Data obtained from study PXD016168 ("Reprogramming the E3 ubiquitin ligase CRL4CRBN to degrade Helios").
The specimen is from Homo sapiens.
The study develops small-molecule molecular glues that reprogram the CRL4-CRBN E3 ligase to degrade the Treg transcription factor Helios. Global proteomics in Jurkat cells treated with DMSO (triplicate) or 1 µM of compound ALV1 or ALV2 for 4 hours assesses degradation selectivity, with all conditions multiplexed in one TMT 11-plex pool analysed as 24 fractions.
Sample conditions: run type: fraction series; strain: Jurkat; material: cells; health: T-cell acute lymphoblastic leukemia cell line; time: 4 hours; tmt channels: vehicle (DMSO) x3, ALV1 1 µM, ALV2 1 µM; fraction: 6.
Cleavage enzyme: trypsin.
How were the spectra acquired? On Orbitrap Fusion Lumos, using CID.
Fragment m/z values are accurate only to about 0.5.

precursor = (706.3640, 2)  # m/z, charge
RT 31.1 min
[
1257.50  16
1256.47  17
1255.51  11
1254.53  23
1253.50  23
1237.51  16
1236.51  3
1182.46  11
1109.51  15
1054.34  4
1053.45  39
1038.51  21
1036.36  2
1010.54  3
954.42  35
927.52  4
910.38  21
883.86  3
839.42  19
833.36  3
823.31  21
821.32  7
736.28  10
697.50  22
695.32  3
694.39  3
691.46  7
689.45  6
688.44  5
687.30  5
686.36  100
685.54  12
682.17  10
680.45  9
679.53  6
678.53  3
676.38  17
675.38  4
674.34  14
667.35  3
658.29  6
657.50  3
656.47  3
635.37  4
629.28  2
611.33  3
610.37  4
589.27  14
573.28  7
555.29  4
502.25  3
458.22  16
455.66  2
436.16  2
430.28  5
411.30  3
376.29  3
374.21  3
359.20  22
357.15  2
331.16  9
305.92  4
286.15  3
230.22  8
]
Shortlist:
#1 [TMT6plex]-EVMSYAQAQR	99%
Calculated mass: 1410.7128 Da | Precursor error: +0.4 ppm | Explained intensity: 50% | Source protein: Peregrin (BRPF1, P55201) | Precursor neutral mass: 1410.713 Da
Peak labels:
m/z 374.21: y3
m/z 502.25: y4
m/z 573.28: y5
m/z 736.28: y6
m/z 823.31: y7
m/z 954.42: y8
m/z 1053.45: y9
m/z 359.20: b1
m/z 458.22: b2
m/z 589.27: b3
m/z 676.38: b4
m/z 839.42: b5
m/z 910.38: b6
m/z 1038.51: b7
m/z 1109.51: b8
m/z 1237.51: b9
m/z 286.15: y2-NH3
m/z 357.15: y3-NH3
m/z 555.29: y5-H2O
m/z 1036.36: y9-NH3
m/z 658.29: b4-H2O
m/z 821.32: b5-H2O
m/z 331.16: a1
m/z 430.28: a2
m/z 1010.54: a7
m/z 697.50: prec-H2O++
m/z 1054.34: y9 isotope